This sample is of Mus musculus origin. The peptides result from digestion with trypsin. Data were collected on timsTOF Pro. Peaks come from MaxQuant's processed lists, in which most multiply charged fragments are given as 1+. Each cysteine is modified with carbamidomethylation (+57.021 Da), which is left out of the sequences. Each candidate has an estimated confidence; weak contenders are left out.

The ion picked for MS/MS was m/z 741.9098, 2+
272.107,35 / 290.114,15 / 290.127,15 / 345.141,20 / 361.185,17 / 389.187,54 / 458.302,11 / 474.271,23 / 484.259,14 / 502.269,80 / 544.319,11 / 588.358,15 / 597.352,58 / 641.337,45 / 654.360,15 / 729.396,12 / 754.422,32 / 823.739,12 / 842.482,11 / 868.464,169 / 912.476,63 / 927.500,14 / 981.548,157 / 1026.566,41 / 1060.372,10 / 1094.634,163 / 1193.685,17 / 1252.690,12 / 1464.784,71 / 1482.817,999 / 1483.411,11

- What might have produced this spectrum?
  GTMVLINLTDLHR
Est. probability: 99%

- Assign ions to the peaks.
  272.107 b3-18, 290.114 b3, 389.187 b4, 484.259 b5-18, 502.269 b5, 597.352 y10(2+), 641.337 y5, 654.360 y11-17(2+), 729.396 b7, 754.422 y6, 842.482 b8, 868.464 y7, 981.548 y8, 1094.634 y9, 1482.817 precursor

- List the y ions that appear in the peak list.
  y5, y6, y7, y8, y9 and y10.

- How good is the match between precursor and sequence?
  Computed m/z 741.9085, giving +1.8 ppm error.

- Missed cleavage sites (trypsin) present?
  None present.